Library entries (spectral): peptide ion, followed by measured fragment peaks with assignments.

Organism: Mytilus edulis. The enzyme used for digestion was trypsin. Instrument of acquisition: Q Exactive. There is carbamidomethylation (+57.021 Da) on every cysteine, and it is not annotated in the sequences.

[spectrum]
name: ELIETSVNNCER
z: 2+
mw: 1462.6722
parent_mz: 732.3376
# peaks
102.055 8 (a1); 110.071 57; 120.080 15; 129.102 47; 130.086 16
136.075 12; 147.112 23; 155.092 15; 175.118 24 (y1); 183.148 12
197.128 16; 215.138 94 (a2); 225.122 13 (b2-H2O); 226.118 16; 243.133 88 (b2)
244.132 10; 249.097 11; 266.124 24; 338.206 12 (b3-H2O); 340.186 9
356.215 10 (b3); 490.256 9; 578.233 12 (y4); 626.265 8; 675.247 8 (y5-NH3)
692.271 48 (y5); 791.345 27 (y6); 838.439 13; 878.373 65 (y7); 907.388 8
954.525 16; 955.541 21; 956.529 11; 962.396 11 (y8-NH3); 979.422 100 (y8)
1090.451 21 (y9-H2O); 1099.511 10; 1108.463 91 (y9); 1198.604 14; 1221.547 30 (y10)
Posterior probability: 90%

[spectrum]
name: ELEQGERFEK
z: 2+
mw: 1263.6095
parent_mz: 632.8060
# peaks
101.071 15 (immonium Q); 102.055 37 (a1); 129.066 11; 129.102 59 (y1-H2O); 130.086 23 (y1-NH3)
136.075 59; 147.112 27 (y1); 169.133 13; 180.101 34; 197.128 50
215.138 81 (a2); 225.122 16 (b2-H2O); 240.097 10; 243.133 21 (b2); 258.143 11 (y2-H2O)
286.175 22; 294.181 15; 297.154 11; 348.119 8; 354.165 8 (b3-H2O)
383.228 100; 438.712 8 (y7-NH3++); 494.227 10; 502.741 16 (y8-H2O++); 511.749 10 (y8++)
568.286 9 (y9++); 579.324 11 (y4); 580.289 8; 586.282 12; 610.281 8
623.805 24 (p-H2O++); 765.385 49 (y6); 875.437 8 (y7-H2O); 876.412 21 (y7-NH3); 882.430 21
893.446 39 (y7); 987.456 10; 1004.479 14 (y8-H2O); 1022.486 49 (y8); 1118.501 8 (b9)
Posterior probability: 90%

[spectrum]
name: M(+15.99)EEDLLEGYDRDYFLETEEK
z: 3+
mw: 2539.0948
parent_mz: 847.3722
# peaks
185.092 54; 195.076 29; 213.087 38 (b2-CH4SO); 249.090 69 (a2); 258.144 82 (y2-H2O)
259.073 36 (b2-H2O); 276.155 82 (y2); 277.085 64 (b2); 299.138 54; 327.133 27
342.129 54 (b3-CH4SO); 387.187 48 (y3-H2O); 405.196 27 (y3); 406.127 48 (b3); 457.154 28 (b4-CH4SO)
506.246 100 (y4); 521.154 61 (b4); 635.289 48 (y5); 748.370 32 (y6); 832.874 82 (y13++)
833.376 100 (y13++ isotope); 888.892 24; 897.397 84 (y14++); 953.936 93 (y15++); 1010.479 56 (y16++)
1067.994 68 (y17++); 1132.515 64 (y18++); 1159.508 45; 1197.533 23; 1202.535 36
1211.587 28; 1221.630 25; 1288.553 28; 1401.623 26; 1500.665 24
1518.642 35; 1570.771 27; 1629.739 32; 1758.773 23; 1989.866 24
Posterior probability: 99%